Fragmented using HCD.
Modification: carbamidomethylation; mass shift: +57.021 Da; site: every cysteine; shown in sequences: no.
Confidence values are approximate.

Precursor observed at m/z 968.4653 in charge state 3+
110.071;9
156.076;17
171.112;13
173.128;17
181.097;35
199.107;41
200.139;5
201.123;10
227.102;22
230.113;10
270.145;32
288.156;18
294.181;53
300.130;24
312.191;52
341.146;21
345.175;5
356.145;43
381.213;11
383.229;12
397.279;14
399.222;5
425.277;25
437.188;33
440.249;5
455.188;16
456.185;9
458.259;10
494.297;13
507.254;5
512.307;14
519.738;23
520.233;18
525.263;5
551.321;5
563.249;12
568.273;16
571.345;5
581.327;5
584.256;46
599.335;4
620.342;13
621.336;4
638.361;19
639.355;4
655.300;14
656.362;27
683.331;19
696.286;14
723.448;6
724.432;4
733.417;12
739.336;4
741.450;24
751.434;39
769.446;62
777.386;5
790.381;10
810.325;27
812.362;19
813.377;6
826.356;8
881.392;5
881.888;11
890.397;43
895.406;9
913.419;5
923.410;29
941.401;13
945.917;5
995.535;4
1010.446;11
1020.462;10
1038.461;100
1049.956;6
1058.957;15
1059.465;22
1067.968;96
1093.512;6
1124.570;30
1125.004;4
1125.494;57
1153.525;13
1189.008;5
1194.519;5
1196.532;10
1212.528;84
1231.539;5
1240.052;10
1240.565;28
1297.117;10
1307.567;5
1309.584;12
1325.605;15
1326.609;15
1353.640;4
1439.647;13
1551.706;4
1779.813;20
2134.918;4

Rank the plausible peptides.
PTILSSGLPEEPDQNLSSPEEVFHSGH [probable]

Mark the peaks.
156.076: y(1), 300.130: y(3), 437.188: y(4), 584.256: y(5), 683.331: y(6), 812.362: y(7), 941.401: y(8), 1038.461: y(9), 519.738: y(9)^2+, 1125.494: y(10), 563.249: y(10)^2+, 1212.528: y(11), 1325.605: y(12), 1439.647: y(13), 1779.813: y(16), 890.397: y(16)^2+, 2134.918: y(19), 1067.968: y(19)^2+, 1196.532: y(22)^2+, 1240.052: y(23)^2+, 199.107: b(2), 312.191: b(3), 425.277: b(4), 512.307: b(5), 599.335: b(6), 656.362: b(7), 769.446: b(8), 995.535: b(10), 1124.570: b(11), 923.410: y(8)-H2O, 1020.462: y(9)-H2O, 1194.519: y(11)-H2O, 881.392: y(16)-H2O^2+, 881.888: y(16)-NH3^2+, 945.917: y(17)-H2O^2+, 1010.446: y(18)-H2O^2+, 1058.957: y(19)-H2O^2+, 1059.465: y(19)-NH3^2+, 1231.539: y(23)-NH3^2+, 181.097: b(2)-H2O, 294.181: b(3)-H2O, 494.297: b(5)-H2O, 581.327: b(6)-H2O, 751.434: b(8)-H2O, 171.112: a(2), 397.279: a(4), 571.345: a(6), 741.450: a(8), 173.128: internal LS-CO, 201.123: internal LS, 227.102: internal PE, 270.145: internal LSS-H2O, 288.156: internal LSS, 341.146: internal PDQ, 345.175: internal LSSG, 356.145: internal PEE, 455.188: internal PDQN, 568.273: internal PDQNL, 655.300: internal PDQNLS, 696.286: internal PEEPDQ, 739.336: internal PEEVFH, 110.071: immonium H, 1326.609: y(12) M+1

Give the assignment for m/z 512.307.
The annotation at m/z 512.307 is b(5), which stands for the first 5 residues (PTILS), charge 1+.